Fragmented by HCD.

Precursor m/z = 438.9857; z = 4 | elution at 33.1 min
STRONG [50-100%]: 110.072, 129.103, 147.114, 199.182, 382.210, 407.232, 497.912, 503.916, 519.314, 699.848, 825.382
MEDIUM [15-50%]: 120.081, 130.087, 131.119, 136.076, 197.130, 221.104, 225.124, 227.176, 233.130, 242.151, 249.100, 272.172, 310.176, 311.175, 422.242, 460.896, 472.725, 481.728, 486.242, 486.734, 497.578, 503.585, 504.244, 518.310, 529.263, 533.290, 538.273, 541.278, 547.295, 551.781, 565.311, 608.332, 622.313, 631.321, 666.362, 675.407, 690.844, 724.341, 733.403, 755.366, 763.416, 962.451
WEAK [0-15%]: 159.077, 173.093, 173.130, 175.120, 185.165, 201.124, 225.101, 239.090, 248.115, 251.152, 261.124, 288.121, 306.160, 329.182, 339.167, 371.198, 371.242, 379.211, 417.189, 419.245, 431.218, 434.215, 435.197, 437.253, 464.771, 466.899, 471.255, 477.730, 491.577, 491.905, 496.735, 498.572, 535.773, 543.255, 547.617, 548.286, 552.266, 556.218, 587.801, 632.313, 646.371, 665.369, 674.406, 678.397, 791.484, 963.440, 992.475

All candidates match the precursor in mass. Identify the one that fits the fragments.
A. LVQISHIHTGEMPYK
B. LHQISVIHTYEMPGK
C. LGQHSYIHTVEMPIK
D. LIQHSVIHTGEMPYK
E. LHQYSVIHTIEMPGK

D (LIQHSVIHTGEMPYK). Matched b and y ions stand at 12 for A, 13 for B, 2 for C, 17 for D and 3 for E.

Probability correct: 0.99
Explained peaks:
ion	m/z
y1	147.114
y2	310.176
y3	407.232
y4	538.273
y6	724.341
y7	825.382
y8	962.451
y8^2	481.728
y10^2	587.801
y11^2	631.321
y12^2	699.848
y12^3	466.899
b2	227.176
b6	678.397
b7	791.484
b8^2	464.771
b11^2	608.332
y1-H2O	129.103
y1-NH3	130.087
y4-NH3^2	261.124
y8-H2O^2	472.725
y9-H2O^2	529.263
y11-H2O^2	622.313
y12-H2O^2	690.844
y13-NH3^2	755.366
a2	199.182
int. TGE	288.121
int. IQH	379.211
int. HSVI	437.253
imm. H	110.072
imm. Y	136.076